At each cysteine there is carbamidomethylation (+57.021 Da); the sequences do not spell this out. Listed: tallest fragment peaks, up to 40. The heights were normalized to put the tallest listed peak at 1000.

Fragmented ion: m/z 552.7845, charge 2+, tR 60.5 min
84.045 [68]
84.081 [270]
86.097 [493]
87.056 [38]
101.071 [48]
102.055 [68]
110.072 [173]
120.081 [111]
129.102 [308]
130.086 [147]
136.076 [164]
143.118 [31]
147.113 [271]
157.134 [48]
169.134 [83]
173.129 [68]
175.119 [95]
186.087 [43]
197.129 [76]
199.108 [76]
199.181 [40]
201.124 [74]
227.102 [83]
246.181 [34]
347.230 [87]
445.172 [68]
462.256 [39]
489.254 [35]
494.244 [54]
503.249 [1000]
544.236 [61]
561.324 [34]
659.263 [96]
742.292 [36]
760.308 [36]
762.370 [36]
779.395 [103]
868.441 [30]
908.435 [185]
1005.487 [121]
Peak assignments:
503.249 → y8^2+
129.102 → y1-H2O
147.113 → y1
84.081 → Imm-K-NH3
908.435 → y7
130.086 → y1-NH3
1005.487 → y8
779.395 → y6
659.263 → int(PEW[Dioxidation]VD)
347.230 → y3
227.102 → int(PE)
169.134 → a2
197.129 → b2
199.108 → int(PE-CO)
201.124 → int(TV)
173.129 → int(TV-CO)
445.172 → int(PEW[Dioxidation])
84.045 → Imm-E-H2O
102.055 → Imm-E
544.236 → b4
494.244 → y8-H2O^2+
462.256 → y4
762.370 → y6-NH3
561.324 → y5
246.181 → y2
Top candidate: VPEW[Dioxidation]VDTVK, probability 90%
PTMs: dioxidation on W4
Elemental formula: C50H77N11O17
Calculated mass: 1103.5499 Da
Precursor error: +4.1 ppm
Cleavages seen: 8 of 8
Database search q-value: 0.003
Protein: Small ribosomal subunit protein eS19 (RPS19, P39019)
Location: 30-38
Measured neutral mass: 1103.554 Da
Order not shown by the fragments: none

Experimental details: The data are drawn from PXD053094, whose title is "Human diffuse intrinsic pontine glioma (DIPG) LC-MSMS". The sample was obtained from Homo sapiens. Digestion protease: trypsin. Tandem mass spectra were obtained on Q Exactive HF by means of HCD fragmentation.